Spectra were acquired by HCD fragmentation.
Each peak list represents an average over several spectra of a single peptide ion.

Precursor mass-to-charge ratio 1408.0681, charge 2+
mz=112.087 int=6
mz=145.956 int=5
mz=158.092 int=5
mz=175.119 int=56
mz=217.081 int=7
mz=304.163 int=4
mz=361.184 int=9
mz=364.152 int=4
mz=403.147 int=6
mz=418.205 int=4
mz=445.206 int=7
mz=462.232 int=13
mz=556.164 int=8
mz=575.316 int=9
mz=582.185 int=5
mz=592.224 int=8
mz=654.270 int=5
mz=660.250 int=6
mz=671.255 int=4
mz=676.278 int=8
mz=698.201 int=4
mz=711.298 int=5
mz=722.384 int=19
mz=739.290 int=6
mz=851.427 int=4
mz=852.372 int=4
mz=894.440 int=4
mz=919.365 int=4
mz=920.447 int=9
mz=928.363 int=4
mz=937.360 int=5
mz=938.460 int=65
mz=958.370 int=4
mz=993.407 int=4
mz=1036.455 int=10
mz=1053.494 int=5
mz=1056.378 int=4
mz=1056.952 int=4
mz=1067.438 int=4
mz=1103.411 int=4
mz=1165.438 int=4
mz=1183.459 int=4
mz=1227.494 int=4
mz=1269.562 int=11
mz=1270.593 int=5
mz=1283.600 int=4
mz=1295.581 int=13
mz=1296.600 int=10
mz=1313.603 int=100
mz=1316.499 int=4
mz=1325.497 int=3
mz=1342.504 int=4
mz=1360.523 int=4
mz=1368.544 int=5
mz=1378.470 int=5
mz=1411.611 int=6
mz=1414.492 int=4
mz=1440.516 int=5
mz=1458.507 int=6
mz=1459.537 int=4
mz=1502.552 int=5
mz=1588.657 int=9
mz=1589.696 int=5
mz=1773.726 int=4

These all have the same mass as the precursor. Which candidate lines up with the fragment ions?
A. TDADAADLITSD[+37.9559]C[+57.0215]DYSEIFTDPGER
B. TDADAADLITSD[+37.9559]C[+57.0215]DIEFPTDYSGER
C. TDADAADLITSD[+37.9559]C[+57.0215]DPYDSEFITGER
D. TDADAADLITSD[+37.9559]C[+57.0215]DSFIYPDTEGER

Choice C (TDADAADLITSD[+37.9559]C[+57.0215]DPYDSEFITGER). For the b and y ions, the match counts are 10 for A, 10 for B, 15 for C and 10 for D.

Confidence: 99%
Fragment annotation: 175.12 [y1+] | 304.16 [y2+] | 361.18 [y3+] | 462.23 [y4+] | 575.32 [y5+] | 722.38 [y6+] | 851.43 [y7+] | 938.46 [y8+] | 1053.49 [y9+] | 1313.60 [y11+] | 1588.66 [y13+] | 217.08 [b2+] | 403.15 [b4+] | 660.25 [b7+] | 1502.55 [b14+] | 158.09 [y1-NH3+] | 445.21 [y4-NH3+] | 920.45 [y8-H2O+] | 1036.46 [y9-NH3+] | 1411.61 [y12-NH3+] | 364.15 [int. SEF] | 592.22 [int. PYDSE] | 739.29 [int. PYDSEF] | 112.09 [imm. R-NH3]